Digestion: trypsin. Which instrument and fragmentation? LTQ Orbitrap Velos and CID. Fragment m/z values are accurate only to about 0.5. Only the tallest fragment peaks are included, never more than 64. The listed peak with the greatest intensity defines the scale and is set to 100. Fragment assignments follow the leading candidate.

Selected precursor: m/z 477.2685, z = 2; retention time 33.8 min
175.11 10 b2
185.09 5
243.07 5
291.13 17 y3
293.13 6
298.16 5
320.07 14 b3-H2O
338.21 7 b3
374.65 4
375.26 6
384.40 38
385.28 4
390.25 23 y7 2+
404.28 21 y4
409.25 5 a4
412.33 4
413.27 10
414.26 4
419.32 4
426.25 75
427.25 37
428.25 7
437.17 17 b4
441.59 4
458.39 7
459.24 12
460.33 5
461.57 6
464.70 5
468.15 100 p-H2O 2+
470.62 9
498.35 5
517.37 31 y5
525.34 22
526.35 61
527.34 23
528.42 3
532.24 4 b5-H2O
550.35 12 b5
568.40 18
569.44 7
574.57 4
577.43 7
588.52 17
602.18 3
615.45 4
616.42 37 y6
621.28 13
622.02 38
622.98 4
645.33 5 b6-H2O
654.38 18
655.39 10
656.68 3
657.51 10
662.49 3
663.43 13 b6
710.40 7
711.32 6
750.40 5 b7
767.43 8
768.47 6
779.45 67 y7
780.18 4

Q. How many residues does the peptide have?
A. Peptide length = 9 residues.

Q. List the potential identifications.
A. SSYVLLSGK
Conf.: 0.99

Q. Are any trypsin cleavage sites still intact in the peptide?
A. None.

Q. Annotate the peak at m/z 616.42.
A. What appears at m/z 616.42 is y6, namely the last 6 residues (VLLSGK), charge 1+.

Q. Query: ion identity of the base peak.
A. At m/z 468.15: p-H2O 2+, corresponding to the whole peptide after loss of water.

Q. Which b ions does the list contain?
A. b2, b3, b4, b5, b6 and b7.